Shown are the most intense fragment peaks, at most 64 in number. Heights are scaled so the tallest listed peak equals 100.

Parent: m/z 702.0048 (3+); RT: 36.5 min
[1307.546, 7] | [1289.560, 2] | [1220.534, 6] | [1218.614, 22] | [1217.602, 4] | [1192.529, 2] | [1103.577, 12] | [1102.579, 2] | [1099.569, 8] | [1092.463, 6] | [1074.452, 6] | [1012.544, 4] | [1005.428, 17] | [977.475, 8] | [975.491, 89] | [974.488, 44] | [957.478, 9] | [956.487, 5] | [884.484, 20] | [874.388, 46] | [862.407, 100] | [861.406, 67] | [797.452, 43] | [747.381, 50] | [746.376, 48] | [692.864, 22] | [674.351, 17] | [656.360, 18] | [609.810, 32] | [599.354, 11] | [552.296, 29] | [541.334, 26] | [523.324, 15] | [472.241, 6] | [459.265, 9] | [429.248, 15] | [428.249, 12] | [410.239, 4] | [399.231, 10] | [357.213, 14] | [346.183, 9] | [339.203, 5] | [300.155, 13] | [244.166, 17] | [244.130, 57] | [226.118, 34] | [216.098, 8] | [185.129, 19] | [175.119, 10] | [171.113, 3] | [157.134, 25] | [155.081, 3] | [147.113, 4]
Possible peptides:
1) RLSGDSEEMSQSPTGLGQPK (90%)
Molecular formula: C85H142N26O34S
Monoisotopic mass: 2102.9902 Da
Bonds covered: 9 of 19
Residues whose order the peaks leave open: R1-E8, P13-T14, G15-L16, G17-Q18
Explained peaks: b8 (874.388); y8 (797.452); y9 (884.484); b9 (1005.428); y2 (244.166); y4 (429.248); y6 (599.354); y8++ (399.231); y11 (1099.569); b12 (1307.546); b10 (1092.463); b11 (1220.534); b10-H2O (1074.452); y10 (1012.544); y1 (147.113); b12-H2O (1289.560); a11 (1192.529)

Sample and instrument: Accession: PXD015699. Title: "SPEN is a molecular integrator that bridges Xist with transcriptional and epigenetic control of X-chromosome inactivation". Sample from Mus musculus. Sample details: material: nuclear extract; extract: GFP-trap immunoprecipitate. The protein sample was treated with trypsin for digestion. Instrument used: Q Exactive HF-X. Fragmentation used: HCD.